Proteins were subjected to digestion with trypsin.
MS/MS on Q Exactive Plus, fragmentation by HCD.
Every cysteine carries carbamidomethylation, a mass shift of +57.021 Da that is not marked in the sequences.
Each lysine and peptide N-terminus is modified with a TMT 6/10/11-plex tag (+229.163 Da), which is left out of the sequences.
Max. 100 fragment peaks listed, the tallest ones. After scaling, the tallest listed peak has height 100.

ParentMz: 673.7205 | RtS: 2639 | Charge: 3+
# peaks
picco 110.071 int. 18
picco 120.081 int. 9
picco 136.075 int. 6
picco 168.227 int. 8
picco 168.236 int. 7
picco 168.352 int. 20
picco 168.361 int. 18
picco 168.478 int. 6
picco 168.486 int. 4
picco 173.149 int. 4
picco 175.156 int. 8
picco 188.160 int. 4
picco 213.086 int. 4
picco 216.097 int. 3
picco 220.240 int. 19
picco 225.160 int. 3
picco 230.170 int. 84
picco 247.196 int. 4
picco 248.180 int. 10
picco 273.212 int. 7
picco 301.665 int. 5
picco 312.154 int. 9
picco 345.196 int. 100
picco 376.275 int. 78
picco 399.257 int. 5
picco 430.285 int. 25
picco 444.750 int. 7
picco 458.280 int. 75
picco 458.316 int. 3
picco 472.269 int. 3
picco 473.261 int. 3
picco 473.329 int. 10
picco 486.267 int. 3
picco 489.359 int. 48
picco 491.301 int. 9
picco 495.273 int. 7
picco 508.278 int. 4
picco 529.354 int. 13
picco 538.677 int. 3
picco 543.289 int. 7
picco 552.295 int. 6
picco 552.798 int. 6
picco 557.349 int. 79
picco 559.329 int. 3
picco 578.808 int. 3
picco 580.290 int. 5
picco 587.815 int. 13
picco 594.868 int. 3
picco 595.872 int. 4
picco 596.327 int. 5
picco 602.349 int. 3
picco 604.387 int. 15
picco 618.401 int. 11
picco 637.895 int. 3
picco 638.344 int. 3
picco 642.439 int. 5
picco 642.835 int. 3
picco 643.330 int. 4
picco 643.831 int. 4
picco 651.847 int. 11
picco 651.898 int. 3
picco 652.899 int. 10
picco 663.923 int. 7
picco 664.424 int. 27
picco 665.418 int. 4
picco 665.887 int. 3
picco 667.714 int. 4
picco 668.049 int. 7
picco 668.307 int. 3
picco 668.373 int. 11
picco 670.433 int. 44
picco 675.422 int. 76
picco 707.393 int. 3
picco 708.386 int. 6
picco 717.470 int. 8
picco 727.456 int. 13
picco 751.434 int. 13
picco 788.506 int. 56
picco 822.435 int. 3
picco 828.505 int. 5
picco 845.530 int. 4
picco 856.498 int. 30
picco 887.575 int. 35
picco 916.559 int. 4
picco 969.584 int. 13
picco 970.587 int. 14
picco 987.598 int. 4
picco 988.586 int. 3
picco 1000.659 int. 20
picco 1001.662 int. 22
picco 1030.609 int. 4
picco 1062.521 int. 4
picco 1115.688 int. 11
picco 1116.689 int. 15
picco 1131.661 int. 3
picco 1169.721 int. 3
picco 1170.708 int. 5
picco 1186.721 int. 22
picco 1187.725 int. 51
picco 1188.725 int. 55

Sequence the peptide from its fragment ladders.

Charge 3+ and m/z 673.7205 put the neutral mass of the precursor at 2018.140 Da.

From the C-terminus, the y series, with water plus one proton (19.018) as its origin:
y1 376.275: +357.257 = K(+229.16)
y2 491.301: +115.026 = D
y3 604.387: +113.086 = L/I
y4 717.470: +113.083 = L/I
y5 845.530: +128.060 = Q
y6 916.559: +71.029 = A
y7 1030.609: +114.050 = N
y8 1131.661: +101.052 = T
Subtracting the last y ion from MH+: 887.49 = an unread stretch

Putting the steps together: [887.49]TNAQLLDK. This is not a full sequence. L = Leu or Ile.

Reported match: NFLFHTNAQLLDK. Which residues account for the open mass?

887.49 = (+229.16)-NFLFH (calculated 887.486)
Its calculated mass is 2018.135 Da, and the precursor gives 2018.140.

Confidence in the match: 0.99
Labelled peaks:
tag ion: 230.170
y_1: 376.275
imm H: 110.071
y_3: 604.387
b_4: 751.434
b_8(2+): 587.815
b_9(2+): 651.847
imm F: 120.081
y_2: 491.301
y_4: 717.470
b_7-H2O(2+): 543.289
b_6(2+): 495.273
precursor-NH3(3+): 668.049
b_5(2+): 444.750
b_7(2+) iso1: 552.798
b_10(2+): 708.386
b_7(2+): 552.295
y_5-NH3: 828.505
y_5: 845.530
y_6: 916.559
y_7: 1030.609
precursor-H2O(3+): 667.714
b_9-NH3(2+) iso1: 643.831
b_9-NH3(2+): 643.330
b_8-H2O(2+): 578.808
b_9-H2O(2+): 642.835
b_6-H2O(2+): 486.267
y_8: 1131.661
b_12(2+): 822.435
Likely co-fragmented peptide: DIVLGELK [z=2] - b_2 458.280, y_2 489.359, b_3 557.349, y_3 618.401, b_4 670.433, y_4 675.422, b_5 727.456, y_5 788.506, b_6 856.498, y_6 887.575, b_7 969.584, y_7 1000.659